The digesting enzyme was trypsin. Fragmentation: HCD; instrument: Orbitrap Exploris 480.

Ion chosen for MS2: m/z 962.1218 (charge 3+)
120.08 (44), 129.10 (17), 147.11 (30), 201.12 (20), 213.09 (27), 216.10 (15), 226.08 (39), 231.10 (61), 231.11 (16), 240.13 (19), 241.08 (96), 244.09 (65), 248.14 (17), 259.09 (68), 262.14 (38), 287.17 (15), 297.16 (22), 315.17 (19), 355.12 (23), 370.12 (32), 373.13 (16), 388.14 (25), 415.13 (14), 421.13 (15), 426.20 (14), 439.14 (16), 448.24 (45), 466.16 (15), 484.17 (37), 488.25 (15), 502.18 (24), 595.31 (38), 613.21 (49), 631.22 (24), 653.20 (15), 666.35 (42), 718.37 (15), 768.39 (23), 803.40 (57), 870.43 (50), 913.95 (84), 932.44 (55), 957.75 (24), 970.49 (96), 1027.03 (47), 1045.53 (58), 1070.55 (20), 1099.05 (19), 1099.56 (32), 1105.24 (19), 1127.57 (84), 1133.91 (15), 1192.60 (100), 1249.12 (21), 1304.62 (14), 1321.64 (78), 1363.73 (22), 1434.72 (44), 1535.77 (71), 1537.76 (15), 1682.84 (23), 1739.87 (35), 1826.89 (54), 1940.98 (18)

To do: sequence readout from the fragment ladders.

Converting the precursor at m/z 962.1218 (3+) to neutral mass gives 2883.344 Da.

Reading from the C-terminal end, the y series starts at water plus a proton (19.018):
y1 147.11: +128.09 = K
y2 262.14: +115.03 = D
y4 448.24: +186.10 = a gap that may be S + V (this step gives no order)
y5 595.31: +147.07 = F
y6 666.35: +71.04 = A
y7 803.40: +137.05 = H
y8 932.44: +129.04 = E
y9 1045.53: +113.09 = L/I
y10 1192.60: +147.07 = F
y11 1321.64: +129.04 = E
y12 1434.72: +113.08 = L/I
y13 1535.77: +101.05 = T
y14 1682.84: +147.07 = F
y15 1739.87: +57.03 = G
y16 1826.89: +87.02 = S
The gap from the last y ion to the whole peptide (MH+) is 1057.46, which corresponds to residues left unassigned

The b ions, taken from the N-terminus, build up from a proton (1.007):
b2 259.09: +258.08 = possibly E + E
b3 388.14: +129.05 = E
b4 502.18: +114.04 = N
b5 631.22: +129.04 = E

Between the cleavages of b 631.22 and y 1826.89, by the precursor mass: 427.25 = residues left unassigned

Together the steps give <gap 258.08>ENE<gap 427.25>SGFTLEFLEHAF<gap 186.10>DK, with each open stretch written as its mass. Read L as L or I.

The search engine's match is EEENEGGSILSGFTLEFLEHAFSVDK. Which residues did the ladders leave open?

The gap of 258.08 is EE, calculated 258.085.
The gap of 427.25 is GGSIL, calculated 427.243.
The gap of 186.10 is SV, calculated 186.100.
The peptide's calculated mass is 2883.345 Da.

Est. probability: 99%
Fragment annotation:
* 1192.60 = y10
* 241.08 = b2-H2O
* 970.49 = y17(2+)
* 1127.57 = y21(2+)
* 913.95 = y16(2+)
* 1321.64 = y11
* 1535.77 = y13
* 259.09 = b2
* 244.09 = internal EN
* 231.10 = a2
* 1045.53 = y9
* 803.40 = y7
* 932.44 = y8
* 1826.89 = y16
* 870.43 = y15(2+)
* 613.21 = b5-H2O
* 1027.03 = y18(2+)
* 448.24 = y4
* 1434.72 = y12
* 120.08 = immonium F
* 666.35 = y6
* 226.08 = internal EN-H2O
* 262.14 = y2
* 595.31 = y5
* 484.17 = b4-H2O
* 1739.87 = y15
* 1099.56 = y20(2+) iso1
* 370.12 = b3-H2O
* 147.11 = y1
* 388.14 = b3
* 631.22 = b5
* 502.18 = b4
* 768.39 = y13(2+)
* 355.12 = internal EEN-H2O
* 1682.84 = y14
* 1249.12 = y23(2+)
* 1070.55 = y19(2+)
* 201.12 = internal SI
* 315.17 = internal GGSI
* 1099.05 = y20(2+)
* 129.10 = y1-H2O
* 373.13 = internal EEN
* 216.10 = internal EN-CO
* 1304.62 = y11-NH3